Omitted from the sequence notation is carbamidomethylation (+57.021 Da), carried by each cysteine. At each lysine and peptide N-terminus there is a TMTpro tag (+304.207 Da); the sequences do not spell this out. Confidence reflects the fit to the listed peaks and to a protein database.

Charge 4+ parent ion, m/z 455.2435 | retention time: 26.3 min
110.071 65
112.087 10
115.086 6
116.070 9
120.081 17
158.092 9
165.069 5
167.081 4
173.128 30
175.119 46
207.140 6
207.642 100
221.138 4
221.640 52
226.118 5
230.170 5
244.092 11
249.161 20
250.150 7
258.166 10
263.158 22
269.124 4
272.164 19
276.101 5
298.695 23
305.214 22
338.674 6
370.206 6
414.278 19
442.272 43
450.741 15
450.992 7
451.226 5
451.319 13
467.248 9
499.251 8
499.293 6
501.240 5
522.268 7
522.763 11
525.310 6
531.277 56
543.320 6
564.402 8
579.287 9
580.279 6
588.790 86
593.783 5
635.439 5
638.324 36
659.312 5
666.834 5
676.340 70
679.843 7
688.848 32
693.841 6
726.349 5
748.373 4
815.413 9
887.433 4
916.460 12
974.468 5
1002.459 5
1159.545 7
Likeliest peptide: HTVDQTRPGAFER
ID confidence: 99%
Modifications: only the fixed ones
Molecular formula: C72[13C]7H125N23[15N]2O24
Calculated mass: 1816.9505 Da
Matched intensity: 70%
Ion assignments: {"H immonium": 110.071, "R-NH3 immonium": 112.087, "F immonium": 120.081, "y1-NH3": 158.092, "y1": 175.119, "b1²⁺": 221.640, "y3²⁺": 226.118, "int(DQ)": 244.092, "b2-H2O²⁺": 263.158, "b2²⁺": 272.164, "intact tag": 305.214, "y6²⁺": 338.674, "b4-H2O²⁺": 370.206, "a1": 414.278, "b1": 442.272, "parent-H2O⁴⁺": 450.741, "parent-NH3⁴⁺": 450.992, "y3": 451.226, "y8²⁺": 467.248, "int(DQTR)": 501.240, "y4": 522.268, "y9-NH3²⁺": 522.763, "b2-H2O": 525.310, "y9²⁺": 531.277, "b2": 543.320, "y5": 579.287, "y10-NH3²⁺": 580.279, "y10²⁺": 588.790, "y11²⁺": 638.324, "y6-NH3": 659.312, "y6": 676.340, "y12-H2O²⁺": 679.843, "y12²⁺": 688.848, "y7-NH3": 815.413, "y8-NH3": 916.460, "y10-NH3": 1159.545}

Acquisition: The sample under study is from Homo sapiens. Enzymatic digestion was performed using trypsin. Instrument: Orbitrap Exploris 480; fragmentation: HCD.